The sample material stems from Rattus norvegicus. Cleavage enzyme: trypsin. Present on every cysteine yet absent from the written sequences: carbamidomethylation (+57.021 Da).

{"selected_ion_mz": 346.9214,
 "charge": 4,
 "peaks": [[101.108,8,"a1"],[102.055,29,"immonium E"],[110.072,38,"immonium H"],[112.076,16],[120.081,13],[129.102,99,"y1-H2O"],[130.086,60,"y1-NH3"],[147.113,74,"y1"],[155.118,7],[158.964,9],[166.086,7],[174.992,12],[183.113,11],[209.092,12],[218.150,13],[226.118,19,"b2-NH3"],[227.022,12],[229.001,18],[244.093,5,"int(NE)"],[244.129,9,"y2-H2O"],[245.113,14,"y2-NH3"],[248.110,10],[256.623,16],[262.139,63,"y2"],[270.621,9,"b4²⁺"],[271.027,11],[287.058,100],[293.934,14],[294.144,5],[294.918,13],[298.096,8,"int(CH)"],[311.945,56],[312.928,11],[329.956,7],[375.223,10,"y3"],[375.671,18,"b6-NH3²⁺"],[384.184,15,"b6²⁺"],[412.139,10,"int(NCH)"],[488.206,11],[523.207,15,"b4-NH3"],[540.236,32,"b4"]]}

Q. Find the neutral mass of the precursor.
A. First m/z − 1.00728, then × 4: 1383.656 Da.

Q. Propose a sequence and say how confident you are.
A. KNCHLNENIDK (confidence 0.99)

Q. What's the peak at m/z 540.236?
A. At m/z 540.236 the ion is b4, which denotes the first 4 residues (KNCH), charge 1+.

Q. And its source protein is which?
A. Isopentenyl-diphosphate Delta-isomerase 1 (Idi1, O35760), residues 37 to 47.

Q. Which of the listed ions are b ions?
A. b4 and b6.

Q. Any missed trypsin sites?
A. 1 in total, after K1.